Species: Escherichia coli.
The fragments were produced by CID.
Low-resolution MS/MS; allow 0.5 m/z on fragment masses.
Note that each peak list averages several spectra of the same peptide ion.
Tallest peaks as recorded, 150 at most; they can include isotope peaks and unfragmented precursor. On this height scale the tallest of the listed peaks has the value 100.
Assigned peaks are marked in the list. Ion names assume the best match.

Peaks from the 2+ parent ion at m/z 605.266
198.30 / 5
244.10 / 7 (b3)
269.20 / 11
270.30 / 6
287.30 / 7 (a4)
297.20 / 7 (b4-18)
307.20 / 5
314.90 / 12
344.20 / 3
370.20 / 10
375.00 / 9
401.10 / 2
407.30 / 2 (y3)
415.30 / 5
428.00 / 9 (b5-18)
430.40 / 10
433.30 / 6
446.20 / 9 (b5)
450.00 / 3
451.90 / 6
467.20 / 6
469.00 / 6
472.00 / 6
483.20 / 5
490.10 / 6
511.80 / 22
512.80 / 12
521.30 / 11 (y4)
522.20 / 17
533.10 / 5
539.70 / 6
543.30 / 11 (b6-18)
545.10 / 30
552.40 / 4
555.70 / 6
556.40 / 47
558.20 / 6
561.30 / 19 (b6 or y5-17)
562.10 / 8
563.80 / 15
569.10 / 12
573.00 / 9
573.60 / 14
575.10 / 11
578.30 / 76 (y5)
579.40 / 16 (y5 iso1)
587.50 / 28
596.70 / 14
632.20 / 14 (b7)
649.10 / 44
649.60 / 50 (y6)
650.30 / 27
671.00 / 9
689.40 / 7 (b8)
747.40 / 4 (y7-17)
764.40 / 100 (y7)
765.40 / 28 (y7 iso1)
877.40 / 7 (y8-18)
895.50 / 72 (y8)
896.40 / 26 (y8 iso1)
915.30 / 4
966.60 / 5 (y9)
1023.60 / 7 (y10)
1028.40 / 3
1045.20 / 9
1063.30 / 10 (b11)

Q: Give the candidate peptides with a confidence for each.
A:
1. ADGAMDAGNM[Oxidation]LK (confidence 0.99)

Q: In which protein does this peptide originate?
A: Chaperone protein ClpB (clpB, P63284), residues 289 to 300.

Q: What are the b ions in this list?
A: b3, b5, b7, b8 and b11.

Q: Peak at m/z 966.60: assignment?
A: The ion y9 gives the peak at m/z 966.60; it corresponds to the last 9 residues (AMDAGNMLK), charge 1+.